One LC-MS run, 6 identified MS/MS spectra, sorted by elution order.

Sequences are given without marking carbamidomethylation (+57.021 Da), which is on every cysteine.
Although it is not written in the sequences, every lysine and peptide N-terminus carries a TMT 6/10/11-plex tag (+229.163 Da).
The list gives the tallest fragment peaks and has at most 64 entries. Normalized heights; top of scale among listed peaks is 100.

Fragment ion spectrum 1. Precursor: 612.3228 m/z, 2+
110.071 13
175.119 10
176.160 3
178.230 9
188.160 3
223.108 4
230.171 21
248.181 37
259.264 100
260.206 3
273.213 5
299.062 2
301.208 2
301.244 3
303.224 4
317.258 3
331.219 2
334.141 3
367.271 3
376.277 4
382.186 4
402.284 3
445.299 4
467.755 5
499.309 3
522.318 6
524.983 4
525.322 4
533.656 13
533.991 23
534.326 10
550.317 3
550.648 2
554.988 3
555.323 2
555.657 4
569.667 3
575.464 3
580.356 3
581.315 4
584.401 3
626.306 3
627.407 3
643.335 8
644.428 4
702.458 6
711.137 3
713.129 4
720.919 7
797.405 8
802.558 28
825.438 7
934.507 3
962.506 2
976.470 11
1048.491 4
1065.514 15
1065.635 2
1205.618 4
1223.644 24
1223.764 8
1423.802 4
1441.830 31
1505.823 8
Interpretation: SYTPFHSR (90%)
Mods: only the fixed ones
Intensity explained: 18%
Neutral mass: 1222.631 Da
Marked peaks:
110.071 13 H immonium
175.119 10 y_1
176.160 3 ?
178.230 9 ?
188.160 3 ?
223.108 4 ?
230.171 21 intact tag
248.181 37 ?
259.264 100 ?
260.206 3 ?
273.213 5 ?
299.062 2 ?
301.208 2 ?
301.244 3 ?
303.224 4 ?
317.258 3 ?
331.219 2 ?
334.141 3 ?
367.271 3 ?
376.277 4 ?
382.186 4 y_3-NH3
402.284 3 ?
445.299 4 ?
467.755 5 ?
499.309 3 ?
522.318 6 ?
524.983 4 ?
525.322 4 ?
533.656 13 ?
533.991 23 ?
534.326 10 ?
550.317 3 ?
550.648 2 ?
554.988 3 ?
555.323 2 ?
555.657 4 ?
569.667 3 ?
575.464 3 ?
580.356 3 ?
581.315 4 b_3
584.401 3 ?
626.306 3 y_5-NH3
627.407 3 ?
643.335 8 y_5
644.428 4 ?
702.458 6 ?
711.137 3 ?
713.129 4 ?
720.919 7 ?
797.405 8 ?
802.558 28 ?
825.438 7 b_5
934.507 3 a_6
962.506 2 b_6
976.470 11 ?
1048.491 4 ?
1065.514 15 ?
1065.635 2 ?
1205.618 4 ?
1223.644 24 prec
1223.764 8 ?
1423.802 4 ?
1441.830 31 ?
1505.823 8 ?

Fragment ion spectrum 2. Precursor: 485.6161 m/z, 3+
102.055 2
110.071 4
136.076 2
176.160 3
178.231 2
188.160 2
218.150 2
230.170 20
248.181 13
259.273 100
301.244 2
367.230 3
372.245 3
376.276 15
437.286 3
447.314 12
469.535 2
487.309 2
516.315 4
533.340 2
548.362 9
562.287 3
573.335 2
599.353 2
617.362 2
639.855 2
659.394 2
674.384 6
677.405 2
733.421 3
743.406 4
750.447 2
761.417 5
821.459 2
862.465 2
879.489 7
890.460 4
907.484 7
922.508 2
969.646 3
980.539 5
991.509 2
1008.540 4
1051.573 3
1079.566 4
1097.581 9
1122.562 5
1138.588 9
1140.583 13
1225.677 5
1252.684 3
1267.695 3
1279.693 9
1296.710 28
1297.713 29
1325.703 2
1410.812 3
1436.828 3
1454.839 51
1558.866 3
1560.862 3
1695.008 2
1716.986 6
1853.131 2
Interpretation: FRTGSETAK (99%)
Mods: only the fixed ones
Intensity explained: 36%
Neutral mass: 1453.826 Da
Marked peaks:
102.055 2 E immonium
110.071 4 ?
136.076 2 ?
176.160 3 ?
178.231 2 ?
188.160 2 ?
218.150 2 ?
230.170 20 intact tag
248.181 13 ?
259.273 100 ?
301.244 2 ?
367.230 3 ?
372.245 3 ?
376.276 15 y_1
437.286 3 ?
447.314 12 y_2
469.535 2 ?
487.309 2 ?
516.315 4 b_2-NH3
533.340 2 b_2
548.362 9 y_3
562.287 3 ?
573.335 2 ?
599.353 2 ?
617.362 2 b_3-NH3
639.855 2 ?
659.394 2 y_4-H2O
674.384 6 b_4-NH3
677.405 2 y_4
733.421 3 ?
743.406 4 ?
750.447 2 ?
761.417 5 b_5-NH3
821.459 2 y_6
862.465 2 ?
879.489 7 a_6
890.460 4 b_6-NH3
907.484 7 b_6
922.508 2 y_7
969.646 3 ?
980.539 5 a_7
991.509 2 b_7-NH3
1008.540 4 b_7
1051.573 3 a_8
1079.566 4 b_8
1097.581 9 ?
1122.562 5 ?
1138.588 9 ?
1140.583 13 ?
1225.677 5 ?
1252.684 3 ?
1267.695 3 ?
1279.693 9 ?
1296.710 28 ?
1297.713 29 ?
1325.703 2 ?
1410.812 3 ?
1436.828 3 ?
1454.839 51 prec
1558.866 3 ?
1560.862 3 ?
1695.008 2 ?
1716.986 6 ?
1853.131 2 ?

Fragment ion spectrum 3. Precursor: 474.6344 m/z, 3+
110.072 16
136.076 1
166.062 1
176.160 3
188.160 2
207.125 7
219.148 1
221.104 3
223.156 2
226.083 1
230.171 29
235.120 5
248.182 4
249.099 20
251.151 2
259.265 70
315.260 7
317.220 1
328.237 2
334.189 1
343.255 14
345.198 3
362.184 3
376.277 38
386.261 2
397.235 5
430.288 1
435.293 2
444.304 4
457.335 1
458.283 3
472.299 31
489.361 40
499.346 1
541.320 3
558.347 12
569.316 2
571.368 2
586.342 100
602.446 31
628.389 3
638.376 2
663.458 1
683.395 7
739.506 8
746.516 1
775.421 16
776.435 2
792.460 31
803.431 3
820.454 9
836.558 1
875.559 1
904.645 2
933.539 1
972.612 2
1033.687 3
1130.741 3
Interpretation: IENPHLIK (99%)
Mods: only the fixed ones
Intensity explained: 70%
Neutral mass: 1420.881 Da
Marked peaks:
110.072 16 H immonium
136.076 1 ?
166.062 1 ?
176.160 3 ?
188.160 2 ?
207.125 7 int PH-CO
219.148 1 ?
221.104 3 ?
223.156 2 int HL-CO
226.083 1 ?
230.171 29 intact tag
235.120 5 int PH
248.182 4 ?
249.099 20 ?
251.151 2 int HL
259.265 70 ?
315.260 7 a_1
317.220 1 ?
328.237 2 ?
334.189 1 ?
343.255 14 b_1
345.198 3 ?
362.184 3 ?
376.277 38 y_1
386.261 2 ?
397.235 5 ?
430.288 1 ?
435.293 2 ?
444.304 4 a_2
457.335 1 ?
458.283 3 ?
472.299 31 b_2
489.361 40 y_2
499.346 1 ?
541.320 3 ?
558.347 12 a_3
569.316 2 b_3-NH3
571.368 2 ?
586.342 100 b_3
602.446 31 y_3
628.389 3 ?
638.376 2 ?
663.458 1 ?
683.395 7 b_4
739.506 8 y_4
746.516 1 ?
775.421 16 ?
776.435 2 ?
792.460 31 a_5
803.431 3 b_5-NH3
820.454 9 b_5
836.558 1 y_5
875.559 1 ?
904.645 2 ?
933.539 1 b_6
972.612 2 ?
1033.687 3 ?
1130.741 3 ?

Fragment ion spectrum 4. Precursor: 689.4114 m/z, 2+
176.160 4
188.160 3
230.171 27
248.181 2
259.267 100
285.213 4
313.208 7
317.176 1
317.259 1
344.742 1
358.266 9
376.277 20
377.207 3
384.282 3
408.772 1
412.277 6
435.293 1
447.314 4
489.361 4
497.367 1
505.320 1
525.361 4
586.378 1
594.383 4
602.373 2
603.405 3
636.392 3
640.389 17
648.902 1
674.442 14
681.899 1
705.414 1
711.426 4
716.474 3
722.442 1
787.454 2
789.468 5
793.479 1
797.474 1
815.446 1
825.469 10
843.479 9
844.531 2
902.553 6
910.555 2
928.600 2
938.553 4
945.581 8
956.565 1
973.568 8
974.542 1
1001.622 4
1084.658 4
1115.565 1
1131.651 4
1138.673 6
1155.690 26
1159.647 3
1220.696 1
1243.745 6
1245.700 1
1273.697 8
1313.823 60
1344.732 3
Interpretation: M[Oxidation]VLDANIK (90%)
Mods: oxidation on M1
Intensity explained: 31%
Neutral mass: 1376.808 Da
Marked peaks:
176.160 4 ?
188.160 3 ?
230.171 27 intact tag
248.181 2 ?
259.267 100 ?
285.213 4 ?
313.208 7 ?
317.176 1 ?
317.259 1 ?
344.742 1 ?
358.266 9 y_1-H2O
376.277 20 y_1
377.207 3 b_1
384.282 3 ?
408.772 1 ?
412.277 6 b_2-CH4SO
435.293 1 ?
447.314 4 ?
489.361 4 y_2
497.367 1 ?
505.320 1 ?
525.361 4 b_3-CH4SO
586.378 1 y_3-NH3
594.383 4 ?
602.373 2 ?
603.405 3 y_3
636.392 3 ?
640.389 17 b_4-CH4SO
648.902 1 ?
674.442 14 y_4
681.899 1 ?
705.414 1 ?
711.426 4 b_5-CH4SO
716.474 3 ?
722.442 1 ?
787.454 2 ?
789.468 5 y_5
793.479 1 ?
797.474 1 ?
815.446 1 ?
825.469 10 b_6-CH4SO
843.479 9 ?
844.531 2 ?
902.553 6 y_6
910.555 2 ?
928.600 2 ?
938.553 4 b_7-CH4SO
945.581 8 ?
956.565 1 ?
973.568 8 ?
974.542 1 ?
1001.622 4 y_7
1084.658 4 ?
1115.565 1 ?
1131.651 4 ?
1138.673 6 ?
1155.690 26 ?
1159.647 3 ?
1220.696 1 ?
1243.745 6 ?
1245.700 1 ?
1273.697 8 ?
1313.823 60 ?
1344.732 3 ?
Likely also present: KEQEWNAQFAK (3+), giving 447.314 y_2, 594.383 y_3, 716.474 b_2, 722.442 y_4, 793.479 y_5, 844.531 b_3, 973.568 b_4, 1159.647 b_5, 1273.697 b_6, 1344.732 b_7

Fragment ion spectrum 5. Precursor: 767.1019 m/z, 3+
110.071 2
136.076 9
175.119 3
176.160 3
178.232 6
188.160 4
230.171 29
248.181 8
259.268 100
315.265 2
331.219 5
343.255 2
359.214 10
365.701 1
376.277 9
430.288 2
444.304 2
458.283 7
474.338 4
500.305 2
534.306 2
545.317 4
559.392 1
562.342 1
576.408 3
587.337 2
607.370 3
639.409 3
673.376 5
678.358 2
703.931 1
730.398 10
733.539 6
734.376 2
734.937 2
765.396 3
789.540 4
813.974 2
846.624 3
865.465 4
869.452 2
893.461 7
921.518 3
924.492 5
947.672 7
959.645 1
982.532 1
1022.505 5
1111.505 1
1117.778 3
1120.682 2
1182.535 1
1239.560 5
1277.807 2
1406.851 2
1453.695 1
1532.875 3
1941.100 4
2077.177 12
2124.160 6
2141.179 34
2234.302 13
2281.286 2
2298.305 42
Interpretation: EVSQGYECGITIKK (99%)
Mods: only the fixed ones
Intensity explained: 35%
Neutral mass: 2298.284 Da
Marked peaks:
110.071 2 ?
136.076 9 Y immonium
175.119 3 ?
176.160 3 ?
178.232 6 ?
188.160 4 ?
230.171 29 intact tag
248.181 8 ?
259.268 100 ?
315.265 2 ?
331.219 5 a_1
343.255 2 ?
359.214 10 b_1
365.701 1 ?
376.277 9 y_1
430.288 2 a_2
444.304 2 ?
458.283 7 b_2
474.338 4 y_4++
500.305 2 ?
534.306 2 ?
545.317 4 b_3
559.392 1 y_6++
562.342 1 ?
576.408 3 ?
587.337 2 ?
607.370 3 ?
639.409 3 y_7++
673.376 5 b_4
678.358 2 ?
703.931 1 y_8++
730.398 10 b_5
733.539 6 y_2
734.376 2 ?
734.937 2 ?
765.396 3 ?
789.540 4 ?
813.974 2 y_10++
846.624 3 y_3
865.465 4 a_6
869.452 2 ?
893.461 7 b_6
921.518 3 y_12++
924.492 5 ?
947.672 7 y_4
959.645 1 ?
982.532 1 ?
1022.505 5 b_7
1111.505 1 ?
1117.778 3 y_6
1120.682 2 ?
1182.535 1 b_8
1239.560 5 b_9
1277.807 2 y_7
1406.851 2 y_8
1453.695 1 b_11
1532.875 3 ?
1941.100 4 y_13
2077.177 12 ?
2124.160 6 ?
2141.179 34 ?
2234.302 13 ?
2281.286 2 ?
2298.305 42 ?

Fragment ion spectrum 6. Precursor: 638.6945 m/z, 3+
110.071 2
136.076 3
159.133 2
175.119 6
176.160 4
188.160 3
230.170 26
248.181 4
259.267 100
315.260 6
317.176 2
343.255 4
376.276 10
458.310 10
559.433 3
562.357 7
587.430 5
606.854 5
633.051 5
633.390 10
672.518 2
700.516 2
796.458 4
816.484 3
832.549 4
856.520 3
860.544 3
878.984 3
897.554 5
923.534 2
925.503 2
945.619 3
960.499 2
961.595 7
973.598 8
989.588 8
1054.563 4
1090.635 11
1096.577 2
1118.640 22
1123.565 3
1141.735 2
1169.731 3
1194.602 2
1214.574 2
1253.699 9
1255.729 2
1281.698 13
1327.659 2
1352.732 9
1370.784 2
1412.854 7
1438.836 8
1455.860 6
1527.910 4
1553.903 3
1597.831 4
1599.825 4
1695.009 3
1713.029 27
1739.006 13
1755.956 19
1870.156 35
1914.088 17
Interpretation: KLCEEYAWK (99%)
Mods: only the fixed ones
Intensity explained: 35%
Neutral mass: 1913.062 Da
Marked peaks:
110.071 2 ?
136.076 3 Y immonium
159.133 2 ?
175.119 6 ?
176.160 4 ?
188.160 3 ?
230.170 26 intact tag
248.181 4 ?
259.267 100 ?
315.260 6 ?
317.176 2 ?
343.255 4 ?
376.276 10 y_1
458.310 10 ?
559.433 3 a_1
562.357 7 y_2
587.430 5 b_1
606.854 5 ?
633.051 5 ?
633.390 10 y_3
672.518 2 a_2
700.516 2 b_2
796.458 4 y_4
816.484 3 ?
832.549 4 a_3
856.520 3 ?
860.544 3 b_3
878.984 3 ?
897.554 5 ?
923.534 2 ?
925.503 2 y_5
945.619 3 ?
960.499 2 ?
961.595 7 a_4
973.598 8 ?
989.588 8 b_4
1054.563 4 ?
1090.635 11 a_5
1096.577 2 ?
1118.640 22 b_5
1123.565 3 ?
1141.735 2 ?
1169.731 3 ?
1194.602 2 ?
1214.574 2 y_7
1253.699 9 a_6
1255.729 2 ?
1281.698 13 b_6
1327.659 2 y_8
1352.732 9 b_7
1370.784 2 ?
1412.854 7 ?
1438.836 8 ?
1455.860 6 ?
1527.910 4 ?
1553.903 3 ?
1597.831 4 ?
1599.825 4 ?
1695.009 3 ?
1713.029 27 ?
1739.006 13 ?
1755.956 19 ?
1870.156 35 ?
1914.088 17 prec

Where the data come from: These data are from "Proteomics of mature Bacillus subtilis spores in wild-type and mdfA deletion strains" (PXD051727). Taxon: Bacillus subtilis PY79. The study asks how metabolic differentiation during sporulation, which depends on the mdfA (yjbA) gene, affects the proteome of mature Bacillus subtilis spores. Wild-type and mdfA deletion spores were labelled with two TMT10plex tags (129C and 130N), combined, and split into eight high-pH reversed-phase fractions. Experimental condition: strain: PY79; material: mature spores; extract: high pH reversed-phase peptide fraction; fraction: 5. The proteins had been digested by trypsin. Measurements were performed with Orbitrap Fusion as the instrument.